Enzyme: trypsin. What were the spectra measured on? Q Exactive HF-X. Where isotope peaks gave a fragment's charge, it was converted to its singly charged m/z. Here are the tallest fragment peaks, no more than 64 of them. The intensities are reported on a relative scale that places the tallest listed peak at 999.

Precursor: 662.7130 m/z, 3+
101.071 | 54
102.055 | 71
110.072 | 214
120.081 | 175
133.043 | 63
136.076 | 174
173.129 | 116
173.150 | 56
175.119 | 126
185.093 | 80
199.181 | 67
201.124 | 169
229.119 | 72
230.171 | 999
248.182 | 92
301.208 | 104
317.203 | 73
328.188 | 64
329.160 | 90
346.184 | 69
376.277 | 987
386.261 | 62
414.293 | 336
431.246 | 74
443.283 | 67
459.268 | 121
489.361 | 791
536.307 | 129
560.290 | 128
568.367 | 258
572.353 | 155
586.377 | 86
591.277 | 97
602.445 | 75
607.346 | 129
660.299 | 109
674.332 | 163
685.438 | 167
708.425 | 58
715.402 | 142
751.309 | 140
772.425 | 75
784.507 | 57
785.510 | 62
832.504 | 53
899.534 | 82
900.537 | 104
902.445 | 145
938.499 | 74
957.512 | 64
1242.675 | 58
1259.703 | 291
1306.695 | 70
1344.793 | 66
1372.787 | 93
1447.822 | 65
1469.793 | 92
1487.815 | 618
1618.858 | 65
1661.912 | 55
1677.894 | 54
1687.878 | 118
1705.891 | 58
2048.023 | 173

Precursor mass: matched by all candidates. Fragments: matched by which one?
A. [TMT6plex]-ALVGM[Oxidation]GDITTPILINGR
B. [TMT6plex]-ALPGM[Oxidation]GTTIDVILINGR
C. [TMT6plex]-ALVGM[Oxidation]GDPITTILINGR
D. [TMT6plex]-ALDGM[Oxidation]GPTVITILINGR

Chosen: B ([TMT6plex]-ALPGM[Oxidation]GTTIDVILINGR). Match counts for b and y ions: 7 for A, 12 for B, 7 for C and 7 for D.

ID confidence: confident
Peak labels:
175.119	y1
230.171	whole tag
301.208	b1
329.160	y3-NH3
346.184	y3
414.293	b2
459.268	y4
568.367	b4
572.353	y5
685.438	y6
708.425	b6-CH4SO
715.402	b5
772.425	b6
784.507	y7
899.534	y8